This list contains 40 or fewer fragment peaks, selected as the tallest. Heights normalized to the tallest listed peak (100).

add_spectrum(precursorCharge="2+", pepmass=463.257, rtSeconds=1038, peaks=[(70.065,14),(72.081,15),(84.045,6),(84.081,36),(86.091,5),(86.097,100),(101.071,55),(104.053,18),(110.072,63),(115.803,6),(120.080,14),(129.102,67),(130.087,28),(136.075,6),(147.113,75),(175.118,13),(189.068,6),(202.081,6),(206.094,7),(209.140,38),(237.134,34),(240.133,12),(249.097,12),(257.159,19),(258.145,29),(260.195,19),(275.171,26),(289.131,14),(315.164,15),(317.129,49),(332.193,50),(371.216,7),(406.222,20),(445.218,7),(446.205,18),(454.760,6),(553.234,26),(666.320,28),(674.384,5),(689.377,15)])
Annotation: 147.113 y(1) | 260.195 y(2) | 689.377 y(6) | 237.134 b(2) | 553.234 b(5) | 666.320 b(6) | 129.102 y(1)-H2O | 130.087 y(1)-NH3 | 209.140 a(2) | 202.081 SN internal | 315.164 SNL internal | 72.081 immonium V | 84.081 immonium K-NH3 | 86.097 immonium L/I | 110.072 immonium H
Leading candidate: HVDSNLLK
Chance of being right: 0.95
Could also be: n/a
Modifications: none
Observed mass: 924.499 Da
Cleavage: one end was not made by the enzyme
Residues whose order the peaks leave open: H1-V2, D3-N5

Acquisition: The biological source of the sample is Psylliodes chrysocephalus. Conditions of this sample: material: whole body, adult females (pool of 4). Protease used: trypsin. Instrument: Q Exactive, HCD.